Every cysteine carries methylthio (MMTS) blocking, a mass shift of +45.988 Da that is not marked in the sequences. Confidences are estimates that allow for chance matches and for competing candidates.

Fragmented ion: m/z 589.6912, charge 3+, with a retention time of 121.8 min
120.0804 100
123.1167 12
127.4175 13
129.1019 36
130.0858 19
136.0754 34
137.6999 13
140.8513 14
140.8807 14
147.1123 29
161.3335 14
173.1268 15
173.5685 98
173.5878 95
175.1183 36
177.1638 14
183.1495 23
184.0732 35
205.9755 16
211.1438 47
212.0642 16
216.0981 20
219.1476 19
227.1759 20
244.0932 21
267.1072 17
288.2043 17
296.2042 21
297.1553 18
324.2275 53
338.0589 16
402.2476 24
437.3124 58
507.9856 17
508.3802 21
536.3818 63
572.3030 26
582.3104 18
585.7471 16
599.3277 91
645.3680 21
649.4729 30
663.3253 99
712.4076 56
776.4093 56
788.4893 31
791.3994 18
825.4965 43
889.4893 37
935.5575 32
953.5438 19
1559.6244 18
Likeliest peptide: PLLLVLTQLINM(ox)NLR
Probability: 0.99
Other candidates: none in contention
Modified residues: oxidation on M12
Formula: C80H143N21O21S
Calculated monoisotopic mass: 1766.0488 Da
Error: +1.7 ppm
Matched intensity: 43%
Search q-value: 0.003
Protein: UDP-glucose:glycoprotein glucosyltransferase 1 (Uggt1, Q6P5E4)
Residues: 1005-1019
Neutral mass: 1766.052 Da
Annotation:
120.0804 100 none
123.1167 12 none
127.4175 13 none
129.1019 36 none
130.0858 19 none
136.0754 34 none
137.6999 13 none
140.8513 14 none
140.8807 14 none
147.1123 29 none
161.3335 14 none
173.1268 15 none
173.5685 98 none
173.5878 95 none
175.1183 36 y1
177.1638 14 none
183.1495 23 a2
184.0732 35 none
205.9755 16 none
211.1438 47 b2
212.0642 16 none
216.0981 20 none
219.1476 19 none
227.1759 20 none
244.0932 21 none
267.1072 17 none
288.2043 17 y2
296.2042 21 none
297.1553 18 none
324.2275 53 b3
338.0589 16 none
402.2476 24 y3
437.3124 58 b4
507.9856 17 none
508.3802 21 none
536.3818 63 b5
572.3030 26 none
582.3104 18 none
585.7471 16 none
599.3277 91 y5-CH4SO
645.3680 21 none
649.4729 30 b6
663.3253 99 y5
712.4076 56 y6-CH4SO
776.4093 56 y6
788.4893 31 none
791.3994 18 none
825.4965 43 y7-CH4SO
889.4893 37 y7
935.5575 32 none
953.5438 19 none
1559.6244 18 none

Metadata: The sample was sourced from Mus musculus. Sample details: material: lacrimal gland; strain: BALB/c; health: healthy control; time: 38 weeks of age; extract: urea lysate, S-Trap tryptic digest. Digestion: trypsin. The instrument in this experiment was Orbitrap Fusion ETD; ions were fragmented by HCD.